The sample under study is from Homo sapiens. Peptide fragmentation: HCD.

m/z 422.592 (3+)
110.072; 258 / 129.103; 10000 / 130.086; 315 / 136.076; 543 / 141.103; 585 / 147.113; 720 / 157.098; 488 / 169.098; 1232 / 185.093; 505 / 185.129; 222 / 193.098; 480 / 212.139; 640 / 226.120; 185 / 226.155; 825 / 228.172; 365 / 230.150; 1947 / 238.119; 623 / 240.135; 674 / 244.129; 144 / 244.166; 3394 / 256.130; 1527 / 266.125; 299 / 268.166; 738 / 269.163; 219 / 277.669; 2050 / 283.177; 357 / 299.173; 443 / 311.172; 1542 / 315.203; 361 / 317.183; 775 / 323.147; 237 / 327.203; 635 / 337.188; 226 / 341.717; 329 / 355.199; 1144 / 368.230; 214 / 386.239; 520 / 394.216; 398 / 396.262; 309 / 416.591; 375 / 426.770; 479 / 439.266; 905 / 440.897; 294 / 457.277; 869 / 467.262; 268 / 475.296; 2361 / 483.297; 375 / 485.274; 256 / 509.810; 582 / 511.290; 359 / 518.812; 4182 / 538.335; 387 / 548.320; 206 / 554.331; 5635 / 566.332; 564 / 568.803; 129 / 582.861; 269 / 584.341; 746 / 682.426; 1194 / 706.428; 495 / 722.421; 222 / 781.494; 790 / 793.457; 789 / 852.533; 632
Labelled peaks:
ion	m/z
y1 +K	147.113
y2 +P	244.166
y3 +A	315.203
y4 +A	386.239
y5 +A	457.277
y6 +P	554.331
y6(2+)	277.669
y7 +K	682.426
y7(2+)	341.717
y8 +V	781.494
y9 +A	852.533
y9(2+)	426.770
y10(2+) +P	475.296
y11(2+) +S	518.812
y12(2+) +K	582.861
b2 +TK	230.150
b3 +S	317.183
b5 +PA	485.274
b6 +V	584.341
y1-H2O	129.103
y1-NH3	130.086
y2-H2O	226.155
y4-H2O	368.230
y11-H2O(2+)	509.810
b2-H2O	212.139
b3-H2O	299.173
b5-H2O	467.262
b6-H2O	566.332
precursor-H2O(3+)	416.591
int PA-CO	141.103
int SP-CO	157.098
int PA	169.098
int SP	185.093
int VK	228.172
int SPA-H2O	238.119
int PAA	240.135
int SPA	256.130
int PAV	268.166
int PAAA	311.172
int SPAV	355.199
int PAVK	396.262
Candidates, best first:
1) TKSPAVKPAAAPK (0.99)
Calculated monoisotopic mass: 1264.7503 Da
Protein match: Nucleolar and coiled-body phosphoprotein 1 (NOLC1, Q14978)
Protein positions: 395-407
Taxon: Homo sapiens
Observed mass: 1264.754 Da